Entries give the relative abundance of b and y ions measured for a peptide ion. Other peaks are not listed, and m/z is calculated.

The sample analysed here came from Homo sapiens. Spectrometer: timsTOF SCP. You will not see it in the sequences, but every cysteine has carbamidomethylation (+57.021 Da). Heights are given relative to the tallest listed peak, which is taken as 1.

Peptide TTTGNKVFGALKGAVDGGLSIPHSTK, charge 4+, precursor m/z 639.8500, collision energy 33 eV
236.629 : 0.50 y4²⁺
285.156 : 0.68 y5²⁺
335.193 : 0.59 y3
341.698 : 0.36 y6²⁺
385.214 : 0.26 y7²⁺
425.227 : 0.27 b8²⁺
441.756 : 0.43 y8²⁺
470.267 : 0.20 y9²⁺
472.251 : 0.47 y4
475.215 : 0.29 b5
498.777 : 0.28 y10²⁺
556.291 : 0.37 y11²⁺
569.304 : 1.00 y5
603.310 : 0.29 b6
641.344 : 0.27 y13²⁺
669.854 : 0.30 y14²⁺
673.875 : 0.36 b14²⁺
682.388 : 0.26 y6
702.378 : 0.36 b7
769.420 : 0.33 y7
780.923 : 0.25 b16²⁺
809.433 : 0.34 b17²⁺
825.962 : 0.27 y17²⁺
837.944 : 0.47 b18²⁺
849.446 : 0.21 b8
854.473 : 0.26 y18²⁺
882.504 : 0.19 y8
894.486 : 0.24 b19²⁺
938.002 : 0.22 b20²⁺
977.505 : 0.25 b10
977.541 : 0.16 y20²⁺
996.547 : 0.11 y10
1111.574 : 0.16 y11
1111.600 : 0.23 b23²⁺

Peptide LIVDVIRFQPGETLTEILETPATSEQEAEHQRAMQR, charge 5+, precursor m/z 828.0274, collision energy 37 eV
227.175 : 0.36 b2
331.182 : 0.39 y5²⁺
441.271 : 0.16 b4
505.255 : 0.23 y4
540.339 : 0.33 b5
563.780 : 0.65 y9²⁺
628.302 : 0.67 y10²⁺
653.423 : 0.26 b6
661.356 : 0.28 y5
684.388 : 0.43 b12²⁺
692.331 : 0.43 y11²⁺
734.912 : 0.67 b13²⁺
756.852 : 0.37 y12²⁺
800.368 : 0.27 y13²⁺
809.524 : 0.22 b7
841.977 : 0.43 b15²⁺
850.892 : 1.00 y14²⁺
886.411 : 0.47 y15²⁺
906.499 : 0.34 b16²⁺
934.937 : 0.97 y16²⁺
985.461 : 0.90 y17²⁺
1049.982 : 0.51 y18²⁺
1055.516 : 0.34 y8
1084.651 : 0.21 b9
1106.524 : 0.40 y19²⁺
1227.588 : 0.34 y21²⁺

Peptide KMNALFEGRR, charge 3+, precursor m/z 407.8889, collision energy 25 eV
260.143 : 0.95 b2
331.220 : 0.31 y2
374.186 : 0.27 b3
388.242 : 0.54 y3
389.222 : 0.62 y6²⁺
424.741 : 1.00 y7²⁺
481.762 : 0.62 y8²⁺
517.284 : 0.58 y4
547.282 : 0.76 y9²⁺
664.353 : 0.33 y5
891.439 : 0.09 b8

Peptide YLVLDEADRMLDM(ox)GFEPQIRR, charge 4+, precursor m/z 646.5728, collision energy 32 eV
277.155 : 0.99 b2
335.211 : 0.41 y5²⁺
376.223 : 0.57 b3
501.778 : 0.77 y8²⁺
575.295 : 0.60 y9²⁺
632.809 : 0.39 y10²⁺
660.337 : 0.72 b11²⁺
669.415 : 0.70 y5
689.351 : 0.54 y11²⁺
733.377 : 0.84 b6
798.458 : 0.41 y6
804.414 : 1.00 b7
919.441 : 0.10 b8
945.526 : 0.23 y7

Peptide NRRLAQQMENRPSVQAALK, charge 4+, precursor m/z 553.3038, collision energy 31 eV
370.220 : 0.59 b6²⁺
402.271 : 0.51 y4
427.252 : 1.00 b3
434.249 : 0.79 b7²⁺
499.769 : 0.64 b8²⁺
530.330 : 0.32 y5
542.317 : 0.35 y10²⁺
564.291 : 0.75 b9²⁺
606.838 : 0.98 y11²⁺
621.312 : 0.54 b10²⁺
629.398 : 0.08 y6
672.359 : 0.46 y12²⁺
791.405 : 0.71 b13²⁺
813.483 : 0.26 y8
940.487 : 0.28 b16²⁺
976.006 : 0.96 b17²⁺

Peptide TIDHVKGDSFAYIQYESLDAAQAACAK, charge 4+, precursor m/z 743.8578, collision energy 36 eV
218.150 : 0.31 y2
324.660 : 0.13 y6²⁺
330.166 : 0.58 b3
360.179 : 0.61 y7²⁺
376.208 : 0.14 b7²⁺
378.181 : 0.37 y3
395.697 : 0.40 y8²⁺
449.218 : 1.00 y4
453.211 : 0.33 y9²⁺
467.225 : 0.26 b4
477.238 : 0.14 b9²⁺
520.255 : 0.44 y5
553.269 : 0.21 y11²⁺
566.293 : 0.36 b5
586.291 : 0.57 b11²⁺
617.790 : 0.44 y12²⁺
648.313 : 0.53 y6
667.822 : 0.43 b12²⁺
694.388 : 0.33 b6
719.350 : 0.60 y7
724.364 : 0.58 b13²⁺
788.394 : 0.54 b14²⁺
790.388 : 0.23 y8
866.437 : 0.19 b8
869.925 : 0.39 b15²⁺
905.415 : 0.45 y9
934.447 : 0.37 b16²⁺
953.469 : 0.58 b9
1018.499 : 0.34 y10
1234.573 : 0.13 y12
1447.722 : 0.37 b13